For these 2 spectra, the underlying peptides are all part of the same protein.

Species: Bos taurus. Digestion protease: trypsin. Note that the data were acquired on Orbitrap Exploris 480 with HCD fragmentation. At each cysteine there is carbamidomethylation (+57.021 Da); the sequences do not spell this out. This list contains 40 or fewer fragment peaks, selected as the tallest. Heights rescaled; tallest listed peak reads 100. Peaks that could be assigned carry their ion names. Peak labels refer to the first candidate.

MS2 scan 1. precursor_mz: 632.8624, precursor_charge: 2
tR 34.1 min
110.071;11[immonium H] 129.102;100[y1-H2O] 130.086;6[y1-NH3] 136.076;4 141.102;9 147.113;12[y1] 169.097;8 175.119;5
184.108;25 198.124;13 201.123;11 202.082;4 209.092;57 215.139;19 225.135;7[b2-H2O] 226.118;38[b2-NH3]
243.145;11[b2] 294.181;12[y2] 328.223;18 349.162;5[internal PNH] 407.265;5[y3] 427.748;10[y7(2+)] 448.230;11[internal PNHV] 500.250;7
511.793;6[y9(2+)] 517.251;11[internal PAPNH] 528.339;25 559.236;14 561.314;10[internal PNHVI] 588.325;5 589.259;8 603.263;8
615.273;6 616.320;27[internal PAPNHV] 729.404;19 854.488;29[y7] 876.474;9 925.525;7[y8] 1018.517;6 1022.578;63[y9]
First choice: NKPAPNHVIFK
Reliability: 99%
Other contenders: nothing close

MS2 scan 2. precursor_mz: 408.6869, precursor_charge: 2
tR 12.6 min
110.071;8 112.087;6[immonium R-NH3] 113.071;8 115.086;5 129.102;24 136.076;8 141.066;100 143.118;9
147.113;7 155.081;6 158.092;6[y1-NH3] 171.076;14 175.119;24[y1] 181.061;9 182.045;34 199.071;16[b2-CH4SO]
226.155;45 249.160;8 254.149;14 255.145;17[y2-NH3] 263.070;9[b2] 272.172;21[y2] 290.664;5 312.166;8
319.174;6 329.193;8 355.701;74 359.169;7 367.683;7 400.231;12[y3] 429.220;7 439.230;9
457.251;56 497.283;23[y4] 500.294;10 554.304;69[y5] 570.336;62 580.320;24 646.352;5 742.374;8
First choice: DM(+15.99)GPQPR
Reliability: 99%
Other contenders: nothing close

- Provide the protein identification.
  S-arrestin (SAG, P08168).

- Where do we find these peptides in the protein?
  NKPAPNHVIFK (4-14), DMGPQPR (183-189).

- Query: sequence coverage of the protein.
  18 out of 404 residues (4%).